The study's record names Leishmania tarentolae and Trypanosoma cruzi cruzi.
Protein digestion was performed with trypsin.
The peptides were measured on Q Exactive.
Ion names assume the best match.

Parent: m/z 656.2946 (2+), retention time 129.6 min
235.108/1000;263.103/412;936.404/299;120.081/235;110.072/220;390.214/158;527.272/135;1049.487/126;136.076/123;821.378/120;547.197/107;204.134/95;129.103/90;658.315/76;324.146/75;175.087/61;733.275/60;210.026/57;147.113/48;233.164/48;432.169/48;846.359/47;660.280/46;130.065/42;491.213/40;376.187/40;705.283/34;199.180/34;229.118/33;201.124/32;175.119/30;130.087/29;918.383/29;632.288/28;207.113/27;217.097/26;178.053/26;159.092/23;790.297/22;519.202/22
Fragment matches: 110.07: immonium H, 120.08: immonium F, 129.10: y1-H2O, 130.09: y1-NH3, 136.08: immonium Y, 147.11: y1, 159.09: immonium W, 201.12: ID-CO internal, 204.13: y2, 229.12: ID internal, 235.11: a2, 263.10: b2, 324.15: HW internal, 376.19: b3, 390.21: y3, 432.17: YMH internal, 491.21: b4, 527.27: y4, 547.20: DYMH internal, 658.32: y5, 821.38: y6, 936.40: y7, 1049.49: y8
Best candidate: DFIDYMHWGK
Assignment confidence: 99%
Mods: none
Calculated monoisotopic mass: 1310.5754 Da
Precursor error: -0.6 ppm
Explained intensity: 85%
From protein: Enoyl-CoA hydratase/isomerase domain-containing protein (LtaPh_3633800, A0A640KUU3)
Protein positions: 87-96
Measured neutral mass: 1310.575 Da
Order taken from the database: D1-F2